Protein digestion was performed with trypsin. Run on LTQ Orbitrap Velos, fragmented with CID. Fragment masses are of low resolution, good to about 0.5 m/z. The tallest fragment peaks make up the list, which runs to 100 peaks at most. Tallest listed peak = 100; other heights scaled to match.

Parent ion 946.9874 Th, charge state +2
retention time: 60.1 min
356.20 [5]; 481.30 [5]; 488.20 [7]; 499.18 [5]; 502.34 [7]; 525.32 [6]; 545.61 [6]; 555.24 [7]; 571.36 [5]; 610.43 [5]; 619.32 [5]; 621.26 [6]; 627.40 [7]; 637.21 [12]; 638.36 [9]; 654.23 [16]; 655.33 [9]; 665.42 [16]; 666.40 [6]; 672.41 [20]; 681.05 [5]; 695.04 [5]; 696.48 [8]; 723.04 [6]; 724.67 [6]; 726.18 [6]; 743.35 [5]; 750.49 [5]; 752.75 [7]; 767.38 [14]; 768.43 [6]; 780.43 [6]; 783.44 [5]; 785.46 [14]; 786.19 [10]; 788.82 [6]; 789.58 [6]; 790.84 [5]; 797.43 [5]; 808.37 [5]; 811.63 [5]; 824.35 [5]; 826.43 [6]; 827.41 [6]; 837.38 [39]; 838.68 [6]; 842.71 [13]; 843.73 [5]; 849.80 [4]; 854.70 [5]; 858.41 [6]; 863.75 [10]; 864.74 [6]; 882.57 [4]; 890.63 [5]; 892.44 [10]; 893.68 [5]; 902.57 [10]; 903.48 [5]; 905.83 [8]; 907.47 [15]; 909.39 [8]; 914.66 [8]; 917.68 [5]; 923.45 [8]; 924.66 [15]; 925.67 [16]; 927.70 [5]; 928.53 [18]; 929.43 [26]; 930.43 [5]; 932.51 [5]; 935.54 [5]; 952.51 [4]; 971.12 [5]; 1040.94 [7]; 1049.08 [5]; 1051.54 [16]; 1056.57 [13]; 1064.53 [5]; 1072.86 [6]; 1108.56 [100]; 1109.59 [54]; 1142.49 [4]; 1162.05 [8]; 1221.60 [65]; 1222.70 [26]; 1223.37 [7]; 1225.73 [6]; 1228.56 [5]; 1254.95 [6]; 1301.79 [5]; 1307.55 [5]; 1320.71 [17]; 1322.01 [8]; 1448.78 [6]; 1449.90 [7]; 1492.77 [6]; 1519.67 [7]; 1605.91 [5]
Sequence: SAGASAQVLGVDGDYTLIR, probability 99%
Mods: none
Calculated monoisotopic mass: 1891.9640 Da
Precursor error: -2.0 ppm
Backbone bonds with an ion: 12 of 18
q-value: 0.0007
Neutral mass: 1891.960 Da
Order not fixed by the main ion series: S1-A6, I18-R19
Peak assignments:
b5-H2O: 356.20
y4: 502.34
b7-H2O: 555.24
b8-H2O: 654.23
y5: 665.42
y5 13C: 666.40
b8: 672.41
b9-H2O: 767.38
y6: 780.43
b9: 785.46
b10-H2O: 824.35
y7: 837.38
b11-H2O: 923.45
y8-NH3: 935.54
y8: 952.51
y9: 1051.54
b12: 1056.57
y10: 1108.56
y10 13C: 1109.59
y11: 1221.60
y11 13C: 1222.70
b14: 1228.56
y12: 1320.71
y13: 1448.78
b16: 1492.77
b17: 1605.91